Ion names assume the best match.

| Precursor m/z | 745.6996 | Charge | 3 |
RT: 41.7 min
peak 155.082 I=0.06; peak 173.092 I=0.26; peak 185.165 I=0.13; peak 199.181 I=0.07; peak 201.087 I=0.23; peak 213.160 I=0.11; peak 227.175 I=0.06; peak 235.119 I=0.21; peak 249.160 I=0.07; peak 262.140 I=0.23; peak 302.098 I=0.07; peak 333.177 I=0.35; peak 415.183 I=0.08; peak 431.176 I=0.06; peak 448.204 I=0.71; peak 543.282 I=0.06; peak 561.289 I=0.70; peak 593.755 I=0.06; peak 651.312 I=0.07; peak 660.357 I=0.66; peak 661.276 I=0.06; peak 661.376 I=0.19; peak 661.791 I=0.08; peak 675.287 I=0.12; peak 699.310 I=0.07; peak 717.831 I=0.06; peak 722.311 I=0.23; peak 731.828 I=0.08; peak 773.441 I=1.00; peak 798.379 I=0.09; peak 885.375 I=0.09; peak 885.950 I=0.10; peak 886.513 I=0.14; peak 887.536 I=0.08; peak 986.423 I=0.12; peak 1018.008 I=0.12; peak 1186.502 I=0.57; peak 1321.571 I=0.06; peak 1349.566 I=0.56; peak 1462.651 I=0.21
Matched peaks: 773.441 [y7]; 448.204 [y4]; 561.289 [y5]; 660.357 [y6]; 1186.502 [b11]; 1349.566 [b12]; 333.177 [y3]; 173.092 [a2]; 201.087 [b2]; 262.140 [y2]; 235.119 [internal PH]; 1462.651 [b13]; 185.165 [internal IV-CO]; 675.287 [b12²⁺]; 1018.008 [y18²⁺]; 213.160 [internal IV]; 885.950 [y16²⁺]; 798.379 [b7]; 415.183 [internal LN[+0.9840]AD]; 731.828 [b13²⁺]; 302.098 [internal N[+0.9840]AD]; 199.181 [internal II-CO]; 699.310 [b6]; 1321.571 [a12]; 593.755 [b11²⁺]; 543.282 [y5-H2O]; 227.175 [internal II]; 431.176 [y4-NH3]
Sequence: AEYTPHVDTGDYIIVLN[+0.9840]ADK
Assignment confidence: 99%
Formula: C100H151N23O35 | Observed mass: 2234.077 Da

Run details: Enzymatic digestion was performed using trypsin. How were the ions fragmented? By HCD.